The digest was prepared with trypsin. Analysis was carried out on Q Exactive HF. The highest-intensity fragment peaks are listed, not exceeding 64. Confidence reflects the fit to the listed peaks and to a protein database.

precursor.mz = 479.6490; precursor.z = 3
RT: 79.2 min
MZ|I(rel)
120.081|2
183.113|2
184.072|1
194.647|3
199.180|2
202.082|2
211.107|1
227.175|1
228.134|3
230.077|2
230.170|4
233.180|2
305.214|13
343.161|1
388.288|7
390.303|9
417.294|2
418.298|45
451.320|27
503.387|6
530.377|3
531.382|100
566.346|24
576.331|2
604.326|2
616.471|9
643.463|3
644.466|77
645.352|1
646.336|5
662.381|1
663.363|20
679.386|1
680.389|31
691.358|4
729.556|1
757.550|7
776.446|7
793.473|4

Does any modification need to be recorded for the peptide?
Yes (a TMTpro tag on the N-terminus and a TMTpro tag on K7).

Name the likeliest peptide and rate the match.
(tmtpro)-LLLLNDK(tmtpro) (confidence 99%)

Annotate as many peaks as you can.
* 451.320 = y1 +K(tmtpro)
* 566.346 = y2 +D
* 680.389 = y3 +N
* 793.473 = y4 +L
* 418.298 = b1 +(tmtpro)-L
* 531.382 = b2 +L
* 644.466 = b3 +L
* 757.550 = b4 +L
* 662.381 = y3-H2O
* 663.363 = y3-NH3
* 776.446 = y4-NH3
* 390.303 = a1
* 503.387 = a2
* 616.471 = a3
* 729.556 = a4
* 199.180 = internal LL-CO
* 202.082 = internal ND-CO
* 227.175 = internal LL
* 228.134 = internal LN
* 230.077 = internal ND
* 343.161 = internal LND
* 305.214 = whole tag

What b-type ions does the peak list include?
b1, b2, b3 and b4.